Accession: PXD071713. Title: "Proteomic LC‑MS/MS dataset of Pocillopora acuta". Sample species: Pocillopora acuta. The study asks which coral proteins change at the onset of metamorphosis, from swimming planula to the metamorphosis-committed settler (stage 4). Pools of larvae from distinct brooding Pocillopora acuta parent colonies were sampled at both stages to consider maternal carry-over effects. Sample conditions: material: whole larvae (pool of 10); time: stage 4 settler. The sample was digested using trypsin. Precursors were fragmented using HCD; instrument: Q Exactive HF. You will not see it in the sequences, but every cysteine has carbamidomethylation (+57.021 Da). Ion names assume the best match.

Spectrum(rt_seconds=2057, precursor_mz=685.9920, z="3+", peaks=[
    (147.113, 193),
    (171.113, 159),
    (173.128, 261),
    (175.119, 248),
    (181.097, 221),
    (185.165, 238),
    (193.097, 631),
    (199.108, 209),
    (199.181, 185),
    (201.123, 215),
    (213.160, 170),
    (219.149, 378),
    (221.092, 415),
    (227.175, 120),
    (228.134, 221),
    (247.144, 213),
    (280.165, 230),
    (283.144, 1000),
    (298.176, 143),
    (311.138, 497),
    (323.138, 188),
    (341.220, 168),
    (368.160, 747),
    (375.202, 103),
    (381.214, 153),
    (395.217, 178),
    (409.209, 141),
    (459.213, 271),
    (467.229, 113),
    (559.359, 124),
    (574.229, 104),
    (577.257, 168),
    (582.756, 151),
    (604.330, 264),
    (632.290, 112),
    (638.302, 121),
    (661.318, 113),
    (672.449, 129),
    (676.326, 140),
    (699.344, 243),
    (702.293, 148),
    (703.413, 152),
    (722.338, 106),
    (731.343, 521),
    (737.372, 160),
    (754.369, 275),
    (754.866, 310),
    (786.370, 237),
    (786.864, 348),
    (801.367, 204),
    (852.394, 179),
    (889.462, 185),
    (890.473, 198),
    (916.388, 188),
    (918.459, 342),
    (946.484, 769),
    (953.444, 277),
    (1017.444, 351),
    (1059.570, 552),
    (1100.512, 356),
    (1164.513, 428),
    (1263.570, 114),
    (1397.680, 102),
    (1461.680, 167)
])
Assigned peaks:
  175.12 y1
  459.21 y3
  702.29 y5
  801.37 y6
  916.39 y7
  1017.44 y8
  1164.51 y9
  582.76 y9 2+
  1263.57 y10
  632.29 y10 2+
  1461.68 y12
  731.34 y12 2+
  221.09 b2
  368.16 b3
  467.23 b4
  395.22 y3-CH4SO
  638.30 y5-CH4SO
  737.37 y6-CH4SO
  852.39 y7-CH4SO
  953.44 y8-CH4SO
  1100.51 y9-CH4SO
  1397.68 y12-CH4SO
  699.34 y12-CH4SO 2+
  722.34 y12-H2O 2+
  786.37 y13-H2O 2+
  786.86 y13-NH3 2+
  193.10 a2
  280.17 int. PTV-H2O
  298.18 int. PTV
  375.20 int. FVQ
  661.32 int. PTVFTD
ID: GYFVQPTVFTDVQDHM(+15.99)R (very high, 99%)
Modified residues: oxidation on M16
Matched intensity: 47%
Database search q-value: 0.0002